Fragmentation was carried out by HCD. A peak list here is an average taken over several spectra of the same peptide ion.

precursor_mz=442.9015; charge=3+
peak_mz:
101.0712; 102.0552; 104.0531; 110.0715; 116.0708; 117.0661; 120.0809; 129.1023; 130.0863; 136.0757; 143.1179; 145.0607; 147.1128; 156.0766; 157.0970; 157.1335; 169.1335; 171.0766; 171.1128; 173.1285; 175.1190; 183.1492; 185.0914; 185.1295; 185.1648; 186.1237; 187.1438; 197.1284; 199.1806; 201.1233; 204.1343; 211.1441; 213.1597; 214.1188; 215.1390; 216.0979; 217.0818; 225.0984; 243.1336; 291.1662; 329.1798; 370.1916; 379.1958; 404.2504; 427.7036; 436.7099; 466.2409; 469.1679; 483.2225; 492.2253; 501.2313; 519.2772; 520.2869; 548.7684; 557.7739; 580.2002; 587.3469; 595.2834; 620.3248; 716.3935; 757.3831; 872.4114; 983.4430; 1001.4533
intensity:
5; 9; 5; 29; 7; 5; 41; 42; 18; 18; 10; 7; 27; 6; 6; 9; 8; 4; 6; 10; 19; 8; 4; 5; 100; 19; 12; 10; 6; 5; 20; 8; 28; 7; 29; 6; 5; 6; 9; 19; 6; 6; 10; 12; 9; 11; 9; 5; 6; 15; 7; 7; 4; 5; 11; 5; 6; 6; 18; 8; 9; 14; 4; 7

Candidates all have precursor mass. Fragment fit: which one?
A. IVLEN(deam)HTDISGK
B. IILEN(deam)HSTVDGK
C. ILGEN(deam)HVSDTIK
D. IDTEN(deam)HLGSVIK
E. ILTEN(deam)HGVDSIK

A (IVLEN(deam)HTDISGK).

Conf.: very strong
Annotated peaks:
ion	m/z
y1	147.1128
y2	204.1343
y3	291.1662
y4	404.2504
y5	519.2772
y6	620.3248
y7	757.3831
y7(2+)	379.1958
y8	872.4114
y8(2+)	436.7099
y9	1001.4533
y9(2+)	501.2313
y10(2+)	557.7739
b2	213.1597
y1-H2O	129.1023
y1-NH3	130.0863
y2-H2O	186.1237
y7-H2O(2+)	370.1916
y8-H2O(2+)	427.7036
y9-H2O	983.4430
y9-H2O(2+)	492.2253
y10-H2O(2+)	548.7684
a2	185.1648
int. SG-CO	117.0661
int. SG	145.0607
int. IS-CO	173.1285
int. IS	201.1233
int. LE-CO	215.1390
int. TD	217.0818
int. LE	243.1336
int. N(deam)HTD	469.1679
immonium E	102.0552
immonium H	110.0715
y5 iso1	520.2869